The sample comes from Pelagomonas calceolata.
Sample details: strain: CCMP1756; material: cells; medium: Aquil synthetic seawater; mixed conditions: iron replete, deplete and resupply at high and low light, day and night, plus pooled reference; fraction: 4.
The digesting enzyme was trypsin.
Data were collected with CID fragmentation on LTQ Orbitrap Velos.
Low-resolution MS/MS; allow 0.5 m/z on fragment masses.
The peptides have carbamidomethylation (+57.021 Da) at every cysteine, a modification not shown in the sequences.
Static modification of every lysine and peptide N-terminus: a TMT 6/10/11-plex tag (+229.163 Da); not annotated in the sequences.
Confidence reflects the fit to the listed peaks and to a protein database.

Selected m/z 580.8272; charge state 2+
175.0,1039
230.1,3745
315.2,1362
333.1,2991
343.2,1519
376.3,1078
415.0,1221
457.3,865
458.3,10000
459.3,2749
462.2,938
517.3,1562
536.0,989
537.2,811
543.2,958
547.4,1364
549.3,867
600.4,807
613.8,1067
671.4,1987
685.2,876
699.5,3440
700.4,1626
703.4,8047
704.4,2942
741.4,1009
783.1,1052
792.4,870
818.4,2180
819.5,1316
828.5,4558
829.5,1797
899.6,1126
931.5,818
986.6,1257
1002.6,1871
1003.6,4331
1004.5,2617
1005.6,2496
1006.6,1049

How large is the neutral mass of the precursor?
Subtract 1.00728 from the m/z and multiply the result by 2: 1159.640 Da.

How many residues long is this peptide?
A total of 8 residues.

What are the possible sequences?
1. IDIQEASR [99%]

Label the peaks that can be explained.
315.2 a1 or y3-18, 333.1 y3, 343.2 b1, 458.3 b2, 459.3 b2 M+1, 462.2 y4, 671.4 a4, 699.5 b4, 700.4 b4 M+1, 703.4 y6, 704.4 y6 M+1, 818.4 y7, 819.5 y7 M+1, 828.5 b5, 829.5 b5 M+1, 899.6 b6, 986.6 b7